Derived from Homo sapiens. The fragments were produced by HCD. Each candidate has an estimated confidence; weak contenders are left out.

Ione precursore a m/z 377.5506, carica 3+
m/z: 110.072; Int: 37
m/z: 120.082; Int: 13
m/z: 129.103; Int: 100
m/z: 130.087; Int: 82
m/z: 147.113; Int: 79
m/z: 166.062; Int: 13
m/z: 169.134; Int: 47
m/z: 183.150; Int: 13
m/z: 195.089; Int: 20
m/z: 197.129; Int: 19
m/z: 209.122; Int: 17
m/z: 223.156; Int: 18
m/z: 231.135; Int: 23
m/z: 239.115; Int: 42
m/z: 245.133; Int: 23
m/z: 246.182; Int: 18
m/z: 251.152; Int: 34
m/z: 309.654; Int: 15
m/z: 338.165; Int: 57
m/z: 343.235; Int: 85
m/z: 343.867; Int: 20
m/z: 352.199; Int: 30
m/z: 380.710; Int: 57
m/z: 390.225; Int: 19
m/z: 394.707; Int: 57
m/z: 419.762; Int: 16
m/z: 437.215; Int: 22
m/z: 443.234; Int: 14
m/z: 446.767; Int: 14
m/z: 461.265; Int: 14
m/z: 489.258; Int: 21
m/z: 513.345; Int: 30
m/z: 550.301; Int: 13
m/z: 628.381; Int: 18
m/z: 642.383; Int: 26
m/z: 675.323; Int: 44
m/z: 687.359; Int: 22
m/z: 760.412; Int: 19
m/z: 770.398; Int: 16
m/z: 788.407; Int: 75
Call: THLHEGLPVK - confident
PTMs: none; Protein's organism: Homo sapiens; Measured neutral mass: 1129.630 Da; Order not fixed by the main ion series: none
Fragment annotation:
m/z: 110.072; Int: 37 (immonium H)
m/z: 120.082; Int: 13 (?)
m/z: 129.103; Int: 100 (y1-H2O)
m/z: 130.087; Int: 82 (y1-NH3)
m/z: 147.113; Int: 79 (y1)
m/z: 166.062; Int: 13 (?)
m/z: 169.134; Int: 47 (internal PV-CO)
m/z: 183.150; Int: 13 (?)
m/z: 195.089; Int: 20 (?)
m/z: 197.129; Int: 19 (internal PV)
m/z: 209.122; Int: 17 (?)
m/z: 223.156; Int: 18 (internal HL-CO)
m/z: 231.135; Int: 23 (?)
m/z: 239.115; Int: 42 (b2)
m/z: 245.133; Int: 23 (b4 2+)
m/z: 246.182; Int: 18 (y2)
m/z: 251.152; Int: 34 (internal HL)
m/z: 309.654; Int: 15 (b5 2+)
m/z: 338.165; Int: 57 (b6 2+)
m/z: 343.235; Int: 85 (y3)
m/z: 343.867; Int: 20 (y9 3+)
m/z: 352.199; Int: 30 (b3)
m/z: 380.710; Int: 57 (?)
m/z: 390.225; Int: 19 (y7 2+)
m/z: 394.707; Int: 57 (b7 2+)
m/z: 419.762; Int: 16 (?)
m/z: 437.215; Int: 22 (internal LHEG)
m/z: 443.234; Int: 14 (b8 2+)
m/z: 446.767; Int: 14 (y8 2+)
m/z: 461.265; Int: 14 (a4)
m/z: 489.258; Int: 21 (b4)
m/z: 513.345; Int: 30 (y5)
m/z: 550.301; Int: 13 (?)
m/z: 628.381; Int: 18 (?)
m/z: 642.383; Int: 26 (y6)
m/z: 675.323; Int: 44 (b6)
m/z: 687.359; Int: 22 (?)
m/z: 760.412; Int: 19 (a7)
m/z: 770.398; Int: 16 (b7-H2O)
m/z: 788.407; Int: 75 (b7)